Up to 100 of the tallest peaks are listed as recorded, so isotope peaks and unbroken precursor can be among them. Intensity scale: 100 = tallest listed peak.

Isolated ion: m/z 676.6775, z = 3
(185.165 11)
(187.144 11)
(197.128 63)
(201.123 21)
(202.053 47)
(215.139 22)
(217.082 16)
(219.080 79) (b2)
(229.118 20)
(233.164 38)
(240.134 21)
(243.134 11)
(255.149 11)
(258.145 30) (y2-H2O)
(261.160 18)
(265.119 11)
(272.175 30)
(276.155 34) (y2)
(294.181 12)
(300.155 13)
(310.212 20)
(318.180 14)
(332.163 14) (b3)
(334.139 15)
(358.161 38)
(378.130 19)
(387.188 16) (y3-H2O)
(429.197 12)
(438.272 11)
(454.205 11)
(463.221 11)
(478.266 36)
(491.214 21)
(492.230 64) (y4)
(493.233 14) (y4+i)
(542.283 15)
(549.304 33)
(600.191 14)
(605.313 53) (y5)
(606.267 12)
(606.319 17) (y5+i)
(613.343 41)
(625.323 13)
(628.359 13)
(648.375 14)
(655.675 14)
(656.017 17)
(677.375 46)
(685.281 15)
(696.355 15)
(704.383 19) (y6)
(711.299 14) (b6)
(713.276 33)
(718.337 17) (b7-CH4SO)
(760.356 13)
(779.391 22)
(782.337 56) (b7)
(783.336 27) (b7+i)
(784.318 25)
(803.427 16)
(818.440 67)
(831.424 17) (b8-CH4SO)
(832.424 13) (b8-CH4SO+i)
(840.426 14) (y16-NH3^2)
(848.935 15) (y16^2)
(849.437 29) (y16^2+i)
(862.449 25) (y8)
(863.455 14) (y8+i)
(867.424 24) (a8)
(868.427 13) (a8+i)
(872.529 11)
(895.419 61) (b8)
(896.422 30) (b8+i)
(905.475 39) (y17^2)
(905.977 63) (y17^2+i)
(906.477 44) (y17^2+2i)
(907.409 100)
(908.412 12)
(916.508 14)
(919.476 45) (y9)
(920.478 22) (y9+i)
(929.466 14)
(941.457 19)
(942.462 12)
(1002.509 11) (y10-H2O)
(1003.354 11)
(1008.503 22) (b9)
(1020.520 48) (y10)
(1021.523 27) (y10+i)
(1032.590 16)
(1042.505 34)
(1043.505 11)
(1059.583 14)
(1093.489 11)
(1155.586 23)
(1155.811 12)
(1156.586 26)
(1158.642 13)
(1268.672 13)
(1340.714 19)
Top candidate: AM[+15.9949]LEDIAILTGGTVISEEK with a sodium ion in place of a proton (+21.982 Da); the site is not settled
Assignment confidence: 0.90

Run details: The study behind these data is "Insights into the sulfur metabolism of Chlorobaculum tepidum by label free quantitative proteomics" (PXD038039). Taxon: Chlorobaculum tepidum TLS. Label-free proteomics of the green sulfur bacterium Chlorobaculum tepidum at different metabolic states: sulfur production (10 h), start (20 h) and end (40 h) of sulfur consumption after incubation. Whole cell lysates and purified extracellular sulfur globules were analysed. Proteins were proteolysed with trypsin. Fragmentation method: HCD.